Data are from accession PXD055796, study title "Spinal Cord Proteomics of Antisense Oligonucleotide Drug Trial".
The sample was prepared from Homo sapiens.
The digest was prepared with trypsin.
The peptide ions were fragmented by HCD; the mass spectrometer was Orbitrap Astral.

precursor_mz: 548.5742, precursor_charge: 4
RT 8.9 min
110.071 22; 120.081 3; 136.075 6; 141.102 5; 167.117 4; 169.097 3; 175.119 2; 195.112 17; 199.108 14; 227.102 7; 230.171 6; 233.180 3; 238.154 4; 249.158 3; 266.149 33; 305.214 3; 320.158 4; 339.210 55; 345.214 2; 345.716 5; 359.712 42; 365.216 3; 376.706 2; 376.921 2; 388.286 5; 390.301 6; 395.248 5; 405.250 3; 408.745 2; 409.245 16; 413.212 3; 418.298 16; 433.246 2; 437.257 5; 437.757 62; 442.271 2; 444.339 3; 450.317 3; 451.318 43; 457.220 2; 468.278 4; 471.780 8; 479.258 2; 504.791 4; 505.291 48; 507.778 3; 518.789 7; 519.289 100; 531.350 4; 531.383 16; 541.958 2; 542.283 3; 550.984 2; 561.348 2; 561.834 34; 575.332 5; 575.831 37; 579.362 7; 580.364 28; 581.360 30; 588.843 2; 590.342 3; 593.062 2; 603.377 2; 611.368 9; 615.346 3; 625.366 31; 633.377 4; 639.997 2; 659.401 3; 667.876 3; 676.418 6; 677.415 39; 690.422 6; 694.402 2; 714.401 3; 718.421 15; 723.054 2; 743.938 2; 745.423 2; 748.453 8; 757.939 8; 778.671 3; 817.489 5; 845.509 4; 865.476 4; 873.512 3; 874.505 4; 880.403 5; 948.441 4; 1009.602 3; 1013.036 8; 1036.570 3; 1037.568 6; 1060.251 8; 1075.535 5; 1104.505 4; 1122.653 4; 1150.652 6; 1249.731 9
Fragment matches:
451.318  y1 +K[TMTpro]
580.364  y2 +E
677.415  y3 +P
339.210  y3²⁺
748.453  y4 +A
845.509  y5 +P
471.780  y6²⁺ +P
659.401  y9²⁺ +YIV
575.332  y13³⁺
468.278  b1 +[TMTpro]-Y
581.360  b2 +L
718.421  b3 +H
359.712  b3²⁺
817.489  b4 +V
409.245  b4²⁺
874.505  b5 +G
437.757  b5²⁺
1037.568  b6 +Y
519.289  b6²⁺
1150.652  b7 +I
575.831  b7²⁺
1249.731  b8 +V
625.366  b8²⁺
757.939  b11²⁺ +PPA
690.422  a3
1122.653  a7
141.102  int PA-CO
167.117  int PP-CO
169.097  int PA
195.112  int PP
199.108  int PE-CO
227.102  int PE
266.149  int PPA
320.158  int VGY
365.216  int VPPA
433.246  int VGYI
457.220  int HVGY
110.071  immonium H
136.075  immonium Y
305.214  tag ion
Matches:
1. [TMTpro]-YLHVGYIVPPAPEK[TMTpro] 99%
Modified residues: a TMTpro tag on the N-terminus and a TMTpro tag on K14
Monoisotopic mass: 2190.2698 Da
Precursor error: -1.0 ppm
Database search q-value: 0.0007
Organism: Homo sapiens
Observed mass: 2190.268 Da
Order not fixed by the main ion series: none